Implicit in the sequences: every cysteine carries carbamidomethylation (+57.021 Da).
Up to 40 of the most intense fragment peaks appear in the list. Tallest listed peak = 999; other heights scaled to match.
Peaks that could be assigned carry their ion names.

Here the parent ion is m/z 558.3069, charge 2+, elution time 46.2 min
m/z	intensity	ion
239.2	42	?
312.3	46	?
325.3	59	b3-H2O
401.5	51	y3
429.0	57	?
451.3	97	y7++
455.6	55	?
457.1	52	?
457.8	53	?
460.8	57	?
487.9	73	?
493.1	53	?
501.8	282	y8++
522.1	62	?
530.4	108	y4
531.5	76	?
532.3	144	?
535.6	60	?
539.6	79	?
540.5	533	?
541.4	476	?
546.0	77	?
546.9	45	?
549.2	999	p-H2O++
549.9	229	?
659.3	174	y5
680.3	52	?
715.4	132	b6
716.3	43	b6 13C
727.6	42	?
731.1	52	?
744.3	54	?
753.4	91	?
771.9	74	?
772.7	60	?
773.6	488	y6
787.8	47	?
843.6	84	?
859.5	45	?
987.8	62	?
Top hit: [Acetyl]-ATKNEEILR
Chance of being right: 0.99
Mods: acetylation on the N-terminus
Elemental formula: C47H82N14O17
Calculated mass: 1114.5982 Da
Precursor mass error: +0.9 ppm
Matched intensity: 45%
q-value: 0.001
Protein match: Lipoyl synthase (lipA, A6QFD6)
Stretches of unproven order: I7-R9

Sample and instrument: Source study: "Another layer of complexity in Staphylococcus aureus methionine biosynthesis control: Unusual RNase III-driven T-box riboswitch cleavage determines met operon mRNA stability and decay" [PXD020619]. Sample: Staphylococcus aureus subsp. aureus str. Newman. Digestion: trypsin. The fragments were produced by CID. Fragment tolerance: 0.5 m/z.